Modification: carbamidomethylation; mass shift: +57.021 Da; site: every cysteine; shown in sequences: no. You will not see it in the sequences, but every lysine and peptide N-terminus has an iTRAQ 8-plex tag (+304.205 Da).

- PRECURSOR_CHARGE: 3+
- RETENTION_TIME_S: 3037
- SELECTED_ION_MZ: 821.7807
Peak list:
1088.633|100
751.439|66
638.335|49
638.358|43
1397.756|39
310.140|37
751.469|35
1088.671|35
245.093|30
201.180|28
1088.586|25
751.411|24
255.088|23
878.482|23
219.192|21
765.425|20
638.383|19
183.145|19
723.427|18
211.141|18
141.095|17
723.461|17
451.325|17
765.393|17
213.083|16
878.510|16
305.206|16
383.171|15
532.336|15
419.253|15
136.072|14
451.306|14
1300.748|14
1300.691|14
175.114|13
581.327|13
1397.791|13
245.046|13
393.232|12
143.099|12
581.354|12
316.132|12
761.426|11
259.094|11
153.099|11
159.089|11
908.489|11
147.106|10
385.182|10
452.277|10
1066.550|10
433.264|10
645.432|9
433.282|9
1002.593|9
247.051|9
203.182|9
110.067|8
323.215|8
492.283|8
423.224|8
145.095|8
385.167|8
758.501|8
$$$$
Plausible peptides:
  FEGIPM[+15.9949]APPDPILGVSEAFR: 90%
Mods: oxidation on M6
Formula: C106[13C]7H175N26[15N]O32S
Calculated monoisotopic mass: 2462.2822 Da
Intensity explained: 34%
Bonds covered: 10 of 19
Observed mass: 2462.320 Da
Order taken from the database: P5-A7, P9-D10, P11-I12, G14-E17, A18-R20
Assigned peaks: 310.140 -> internal PPD, 316.132 -> internal PM[+15.9949]A, 393.232 -> y3, 423.224 -> internal PDPI, 452.277 -> b1, 581.327 -> b2, 638.335 -> b3, 751.439 -> b4, 765.393 -> y7, 878.482 -> y8, 1066.550 -> b7, 1088.633 -> y10, 1300.691 -> y12, 1397.756 -> y13

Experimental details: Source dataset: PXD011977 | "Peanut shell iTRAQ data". The sample comes from Arachis hypogaea. Experimental condition: run type: fraction series; material: shell; extract: high-pH reversed-phase peptide fraction; itraq channels: mixed treatment conditions. The digestion used trypsin. Run on TripleTOF 5600.